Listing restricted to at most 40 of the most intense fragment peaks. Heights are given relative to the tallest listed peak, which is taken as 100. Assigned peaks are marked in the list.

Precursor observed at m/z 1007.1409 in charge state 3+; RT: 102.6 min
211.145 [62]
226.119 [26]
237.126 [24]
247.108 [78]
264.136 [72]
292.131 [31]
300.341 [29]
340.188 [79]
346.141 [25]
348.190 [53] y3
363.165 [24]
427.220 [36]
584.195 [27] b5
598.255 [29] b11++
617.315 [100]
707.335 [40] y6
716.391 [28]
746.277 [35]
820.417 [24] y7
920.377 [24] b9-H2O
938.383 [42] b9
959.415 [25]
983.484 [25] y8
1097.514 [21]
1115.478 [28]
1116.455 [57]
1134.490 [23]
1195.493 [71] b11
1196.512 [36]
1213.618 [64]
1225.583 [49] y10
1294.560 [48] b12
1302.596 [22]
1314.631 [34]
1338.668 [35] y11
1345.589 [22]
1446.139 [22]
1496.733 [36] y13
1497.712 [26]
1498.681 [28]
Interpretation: HDSEDPLGSWAVASAGTLNQYIDMISNK 0.90
Modifications: none | Molecular formula: C130H199N35O46S | Calculated mass: 3018.4029 Da | Mass error: -0.7 ppm | Share of listed intensity explained: 32% | Protein match: Glideosome-associated connector (PF3D7_1361800, A0A5K1K8J3) | Position in protein: 1291-1318 | Protein's organism: Plasmodium falciparum | Precursor neutral mass: 3018.401 Da | Order not shown by the fragments: H1-D5, P6-S9, W10-A11, A13-A15, G16-T17, N19-Q20, D23-I25, S26-K28

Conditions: Source species: Plasmodium falciparum 3D7. The peptides result from digestion with trypsin. The fragmentation method was HCD, and the measurements were made on Q Exactive HF-X.